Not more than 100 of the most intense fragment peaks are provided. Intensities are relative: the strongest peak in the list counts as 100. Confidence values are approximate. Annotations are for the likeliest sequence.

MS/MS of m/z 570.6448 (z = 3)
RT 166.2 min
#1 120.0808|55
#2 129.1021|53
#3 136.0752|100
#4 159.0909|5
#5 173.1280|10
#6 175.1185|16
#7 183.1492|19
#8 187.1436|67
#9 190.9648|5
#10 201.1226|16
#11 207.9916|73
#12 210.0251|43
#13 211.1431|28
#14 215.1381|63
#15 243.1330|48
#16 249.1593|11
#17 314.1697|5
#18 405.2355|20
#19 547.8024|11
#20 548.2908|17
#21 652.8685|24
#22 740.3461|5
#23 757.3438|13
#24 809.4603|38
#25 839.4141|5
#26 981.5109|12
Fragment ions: 136.0752 imm. Y, 173.1280 IS-CO internal, 175.1185 y1, 183.1492 PL-CO internal, 201.1226 IS internal, 211.1431 PL internal, 215.1381 a2, 243.1330 b2, 405.2355 y7++, 547.8024 y10++, 652.8685 y12++, 809.4603 y7, 981.5109 y9
Suggested sequence: IEYPLIGDPTHVISR - fairly confident
PTMs: none | Formula: C78H124N20O23 | Monoisotopic mass: 1708.9148 Da | Share of listed intensity explained: 53% | Source protein: Alkyl hydroperoxide reductase C (ahpC, Q88K52) | Position in protein: 92-106 | Precursor neutral mass: 1708.913 Da | Order taken from the database: I1-E2, P4-L5, G7-D8, P9-S14

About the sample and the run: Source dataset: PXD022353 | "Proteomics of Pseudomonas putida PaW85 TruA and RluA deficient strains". The sample derives from Pseudomonas putida KT2440. The peptides come from proteins digested with trypsin. Recorded on LTQ Orbitrap XL.